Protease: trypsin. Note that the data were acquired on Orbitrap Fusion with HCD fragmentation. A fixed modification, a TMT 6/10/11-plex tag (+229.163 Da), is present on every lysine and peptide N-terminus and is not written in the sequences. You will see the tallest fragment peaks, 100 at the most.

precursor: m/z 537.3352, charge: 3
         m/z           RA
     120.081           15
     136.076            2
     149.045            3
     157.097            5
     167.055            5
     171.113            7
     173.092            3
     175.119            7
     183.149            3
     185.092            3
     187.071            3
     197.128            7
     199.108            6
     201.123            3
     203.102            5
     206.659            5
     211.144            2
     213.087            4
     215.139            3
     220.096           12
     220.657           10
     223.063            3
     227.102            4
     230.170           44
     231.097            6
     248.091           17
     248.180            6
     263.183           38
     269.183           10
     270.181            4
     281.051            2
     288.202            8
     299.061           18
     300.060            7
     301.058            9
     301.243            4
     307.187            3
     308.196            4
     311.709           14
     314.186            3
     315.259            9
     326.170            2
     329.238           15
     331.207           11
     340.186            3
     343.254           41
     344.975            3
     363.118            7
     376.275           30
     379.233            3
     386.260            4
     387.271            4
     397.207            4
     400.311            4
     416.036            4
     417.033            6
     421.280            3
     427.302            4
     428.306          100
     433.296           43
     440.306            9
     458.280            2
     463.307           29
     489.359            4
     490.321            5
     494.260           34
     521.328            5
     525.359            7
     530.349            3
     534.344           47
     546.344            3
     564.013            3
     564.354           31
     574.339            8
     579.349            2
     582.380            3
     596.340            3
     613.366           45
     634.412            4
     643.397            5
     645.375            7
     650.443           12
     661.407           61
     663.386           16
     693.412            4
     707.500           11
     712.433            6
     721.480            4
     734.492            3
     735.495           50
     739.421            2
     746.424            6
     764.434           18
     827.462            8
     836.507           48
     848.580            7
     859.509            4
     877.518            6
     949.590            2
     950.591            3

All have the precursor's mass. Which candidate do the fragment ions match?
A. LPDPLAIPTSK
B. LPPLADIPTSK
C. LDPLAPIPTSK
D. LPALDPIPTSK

B, sequence LPPLADIPTSK.

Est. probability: 0.99
Fragment annotation: y(1) (376.275), y(2) (463.307), y(3) (564.354), y(4) (661.407), y(4)²⁺ (331.207), b(1) (343.254), b(2) (440.306), b(4) (650.443), b(5) (721.480), b(6) (836.507), b(7) (949.590), y(3)-H2O (546.344), y(4)-H2O (643.397), y(5)-NH3²⁺ (379.233), a(1) (315.259), internal PPL (308.196), internal DIP (326.170), internal PLAD (397.207), internal PPLAD (494.260), cleaved tag (230.170)